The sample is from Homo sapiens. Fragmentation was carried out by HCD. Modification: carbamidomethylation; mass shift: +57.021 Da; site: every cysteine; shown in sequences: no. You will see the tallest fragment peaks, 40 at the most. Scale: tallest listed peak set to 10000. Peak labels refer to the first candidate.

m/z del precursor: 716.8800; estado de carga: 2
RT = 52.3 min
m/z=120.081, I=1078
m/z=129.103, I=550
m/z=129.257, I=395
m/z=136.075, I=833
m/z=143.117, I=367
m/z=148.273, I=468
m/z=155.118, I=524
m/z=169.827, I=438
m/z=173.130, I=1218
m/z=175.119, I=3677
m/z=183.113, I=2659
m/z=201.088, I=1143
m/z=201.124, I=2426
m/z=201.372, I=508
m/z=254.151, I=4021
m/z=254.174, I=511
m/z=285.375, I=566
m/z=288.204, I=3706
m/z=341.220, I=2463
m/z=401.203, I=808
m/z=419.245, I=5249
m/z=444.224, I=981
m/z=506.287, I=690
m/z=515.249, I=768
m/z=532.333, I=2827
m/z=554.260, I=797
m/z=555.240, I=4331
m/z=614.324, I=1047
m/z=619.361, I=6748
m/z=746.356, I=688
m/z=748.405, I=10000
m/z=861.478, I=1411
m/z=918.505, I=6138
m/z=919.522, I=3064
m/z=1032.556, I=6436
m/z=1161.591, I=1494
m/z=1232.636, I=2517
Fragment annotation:
a2: 173.13
y1: 175.12
b2-H2O: 183.11
internal AE: 201.09
b2: 201.12
b3-H2O: 254.15
y2: 288.20
b4: 401.20
y3: 419.25
b5: 515.25
y4: 532.33
b6-H2O: 554.26
b6-NH3: 555.24
y5: 619.36
y6: 748.41
y7: 861.48
y8: 918.51
y9: 1032.56
y10: 1161.59
y11: 1232.64
Leading candidate: LSAENGLESLMLR
Match probability: 99%
PTMs: none
Chemical formula: C60H105N17O21S
Precursor error: +4.4 ppm
Species: Homo sapiens